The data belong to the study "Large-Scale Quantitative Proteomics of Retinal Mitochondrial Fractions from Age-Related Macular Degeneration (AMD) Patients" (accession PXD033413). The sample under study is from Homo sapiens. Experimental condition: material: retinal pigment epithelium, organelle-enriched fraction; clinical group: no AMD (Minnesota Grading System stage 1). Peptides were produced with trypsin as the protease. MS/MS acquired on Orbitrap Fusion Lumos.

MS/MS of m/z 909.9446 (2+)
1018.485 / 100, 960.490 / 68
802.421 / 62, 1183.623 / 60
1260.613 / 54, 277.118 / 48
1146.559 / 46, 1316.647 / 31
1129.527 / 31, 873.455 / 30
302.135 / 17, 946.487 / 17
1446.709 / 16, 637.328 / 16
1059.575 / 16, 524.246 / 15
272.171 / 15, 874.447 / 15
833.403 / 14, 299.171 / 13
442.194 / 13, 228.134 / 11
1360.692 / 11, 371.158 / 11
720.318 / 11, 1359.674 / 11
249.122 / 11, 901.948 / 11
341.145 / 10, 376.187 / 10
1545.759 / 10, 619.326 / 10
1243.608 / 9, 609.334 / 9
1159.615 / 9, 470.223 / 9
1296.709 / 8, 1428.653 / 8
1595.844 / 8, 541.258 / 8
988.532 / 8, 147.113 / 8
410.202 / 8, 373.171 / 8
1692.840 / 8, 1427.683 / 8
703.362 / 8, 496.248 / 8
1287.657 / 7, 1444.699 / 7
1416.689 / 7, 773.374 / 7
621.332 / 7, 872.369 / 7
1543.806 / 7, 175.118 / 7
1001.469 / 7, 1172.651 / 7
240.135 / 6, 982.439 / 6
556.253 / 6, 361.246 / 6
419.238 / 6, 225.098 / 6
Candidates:
  SDVASVNWSAPSQAFPR - secure, 99%
Modifications: none
Elemental formula: C80H119N23O26
Mass error: +2.7 ppm
Matched intensity: 37%
Backbone bonds with an ion: 11 of 16
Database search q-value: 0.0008
Source protein: Tubulin-specific chaperone D (TBCD, Q9BTW9)
Taxon: Homo sapiens
Precursor neutral mass: 1817.875 Da
Order not fixed by the main ion series: S1-V3, P11-A14
Labelled peaks:
175.118  y1 +R
272.171  y2 +P
419.238  y3 +F
802.421  y7
873.455  y8 +A
960.490  y9 +S
1146.559  y10 +W
1260.613  y11 +N
1359.674  y12 +V
1446.709  y13 +S
302.135  b3 +SDV
373.171  b4 +A
1129.527  y10-NH3
442.194  b5-H2O
541.258  b6-H2O
Probable co-eluting peptide: HSEGLLPVITPMAGNQR [z=2] - b2 225.098, b5 524.246, b6 637.328, y7 773.374, y11 1183.623, y12 1296.709, y15 1595.844